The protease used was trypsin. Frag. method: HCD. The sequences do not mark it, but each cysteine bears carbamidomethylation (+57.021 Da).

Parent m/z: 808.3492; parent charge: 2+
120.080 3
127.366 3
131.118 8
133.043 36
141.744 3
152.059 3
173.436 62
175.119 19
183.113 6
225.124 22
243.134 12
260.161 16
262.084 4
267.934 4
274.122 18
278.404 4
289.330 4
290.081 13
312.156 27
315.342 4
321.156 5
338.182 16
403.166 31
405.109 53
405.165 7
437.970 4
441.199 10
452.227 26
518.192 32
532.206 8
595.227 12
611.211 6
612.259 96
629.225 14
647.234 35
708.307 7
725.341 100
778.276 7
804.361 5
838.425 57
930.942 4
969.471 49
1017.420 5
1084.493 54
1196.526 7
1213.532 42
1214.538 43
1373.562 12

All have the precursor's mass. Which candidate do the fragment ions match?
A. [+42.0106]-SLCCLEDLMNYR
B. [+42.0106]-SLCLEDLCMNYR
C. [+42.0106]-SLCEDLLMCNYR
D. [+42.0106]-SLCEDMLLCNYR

Choice D, [+42.0106]-SLCEDMLLCNYR. Matching b and y ions: 7 for A, 7 for B, 12 for C and 15 for D.

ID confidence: near certain, 99%
Peak labels:
m/z 725.341: y5
m/z 612.259: y4
m/z 838.425: y6
m/z 1084.493: y8
m/z 405.109: internal-CED
m/z 969.471: y7
m/z 1214.538: y9 iso1
m/z 1213.532: y9
m/z 133.043: Imm-C(cam)
m/z 647.234: b5
m/z 518.192: internal-LCED
m/z 403.166: b3
m/z 452.227: y3
m/z 225.124: b2-H2O
m/z 175.119: y1
m/z 274.122: internal-LC
m/z 338.182: y2
m/z 629.225: b5-H2O
m/z 290.081: internal-CE
m/z 1373.562: y10
m/z 595.227: y4-NH3
m/z 243.134: b2
m/z 532.206: b4
m/z 1196.526: y9-NH3
m/z 778.276: b6
m/z 708.307: y5-NH3
m/z 321.156: y2-NH3
m/z 262.084: internal-CE-CO